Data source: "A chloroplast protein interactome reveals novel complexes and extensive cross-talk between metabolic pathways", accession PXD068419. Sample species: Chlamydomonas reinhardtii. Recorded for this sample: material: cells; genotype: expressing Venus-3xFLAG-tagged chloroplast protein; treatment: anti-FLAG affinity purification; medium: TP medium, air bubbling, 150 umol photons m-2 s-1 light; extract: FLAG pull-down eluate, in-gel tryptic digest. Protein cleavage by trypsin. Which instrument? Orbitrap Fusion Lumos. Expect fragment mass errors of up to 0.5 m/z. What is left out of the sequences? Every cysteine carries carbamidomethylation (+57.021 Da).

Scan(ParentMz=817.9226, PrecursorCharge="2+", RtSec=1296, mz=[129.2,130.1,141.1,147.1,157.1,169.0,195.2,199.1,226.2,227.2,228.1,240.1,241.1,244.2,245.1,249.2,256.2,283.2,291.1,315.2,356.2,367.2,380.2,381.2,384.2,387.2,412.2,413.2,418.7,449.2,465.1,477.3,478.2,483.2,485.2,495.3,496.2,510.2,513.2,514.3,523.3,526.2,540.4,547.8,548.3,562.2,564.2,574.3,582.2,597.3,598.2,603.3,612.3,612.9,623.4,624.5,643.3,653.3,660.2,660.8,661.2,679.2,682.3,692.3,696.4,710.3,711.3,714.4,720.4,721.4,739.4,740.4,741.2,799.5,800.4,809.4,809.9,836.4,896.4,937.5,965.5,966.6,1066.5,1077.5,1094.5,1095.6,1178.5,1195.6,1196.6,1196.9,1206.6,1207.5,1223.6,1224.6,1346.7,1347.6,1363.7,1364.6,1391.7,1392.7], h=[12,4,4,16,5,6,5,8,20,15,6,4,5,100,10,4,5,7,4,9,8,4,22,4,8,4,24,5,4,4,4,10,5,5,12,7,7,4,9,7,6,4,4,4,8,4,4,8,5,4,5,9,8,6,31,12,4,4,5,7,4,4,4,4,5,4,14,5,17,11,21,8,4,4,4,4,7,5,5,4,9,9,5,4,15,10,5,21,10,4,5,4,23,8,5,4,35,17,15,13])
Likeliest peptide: RVKEPEPEEEPAPK
Estimated confidence: very strong, 99%
Next best: none
Modified residues: none
Monoisotopic mass: 1633.8312 Da
Error: -0.3 ppm
Explained intensity: 51%
Cleavages seen: 10 of 13
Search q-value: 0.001
Residues whose order the peaks leave open: R1-V2, E4-E6
Fragment assignments:
a1: 129.2
y1: 147.1
y2-H2O: 226.2
y2: 244.2
b2: 256.2
y3: 315.2
a3: 356.2
b3-NH3: 367.2
b3: 384.2
y4: 412.2
y4 M+1: 413.2
a4: 485.2
b4-H2O: 495.3
b4 or y9(2+): 513.2
y5-H2O: 523.3
b10(2+): 612.3
y6-NH3: 653.3
a6: 711.3
b6: 739.4
b6 M+1: 740.4
y7: 799.5
b7: 836.4
y8: 896.4
a8: 937.5
b8: 965.5
a9: 1066.5
b9-NH3: 1077.5
b9: 1094.5
b9 M+1: 1095.6
b10-NH3: 1206.6
b10-NH3 M+1: 1207.5
b10: 1223.6
b10 M+1: 1224.6
a12: 1363.7
b12: 1391.7
b12 M+1: 1392.7